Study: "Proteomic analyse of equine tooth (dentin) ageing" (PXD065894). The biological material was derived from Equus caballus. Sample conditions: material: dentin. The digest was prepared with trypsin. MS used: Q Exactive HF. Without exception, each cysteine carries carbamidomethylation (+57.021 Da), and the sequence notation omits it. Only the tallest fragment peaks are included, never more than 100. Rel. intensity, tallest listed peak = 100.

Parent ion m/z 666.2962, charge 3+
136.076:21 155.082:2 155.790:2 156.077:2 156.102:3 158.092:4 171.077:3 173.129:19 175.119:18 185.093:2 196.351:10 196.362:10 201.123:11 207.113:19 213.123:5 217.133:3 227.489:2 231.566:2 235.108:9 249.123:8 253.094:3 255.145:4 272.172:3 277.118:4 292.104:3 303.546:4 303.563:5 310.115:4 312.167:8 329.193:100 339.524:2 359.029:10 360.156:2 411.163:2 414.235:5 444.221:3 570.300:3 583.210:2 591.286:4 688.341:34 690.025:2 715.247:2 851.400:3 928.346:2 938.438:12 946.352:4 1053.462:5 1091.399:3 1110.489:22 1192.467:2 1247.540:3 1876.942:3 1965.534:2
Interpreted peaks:
m/z 175.119: y1 +R
m/z 272.172: y2 +P
m/z 329.193: y3 +G
m/z 444.221: y4 +D
m/z 591.286: y5 +F
m/z 688.341: y6 +P
m/z 851.400: y7 +Y
m/z 938.438: y8 +S
m/z 1053.462: y9 +D
m/z 1110.489: y10 +G
m/z 1247.540: y11 +H
m/z 201.123: b2 +IS
m/z 158.092: y1-NH3
m/z 255.145: y2-NH3
m/z 312.167: y3-NH3
m/z 173.129: a2
m/z 155.082: internal GP
m/z 207.113: internal SF-CO
m/z 235.108: internal SF
m/z 249.123: internal FE-CO
m/z 253.094: internal DH
m/z 277.118: internal FE
m/z 310.115: internal GDH
m/z 360.156: internal PFD
m/z 411.163: internal TGDH
m/z 136.076: imm. Y
Call: ISFETGDHGDSYPFDGPR
ID confidence: secure
Runners-up: -
Modified residues: none; Molecular formula: C88H121N23O31; Monoisotopic mass: 1995.8599 Da; Matched intensity: 77%; Bond coverage: 12 of 17; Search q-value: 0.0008; Specificity: one end was not made by the enzyme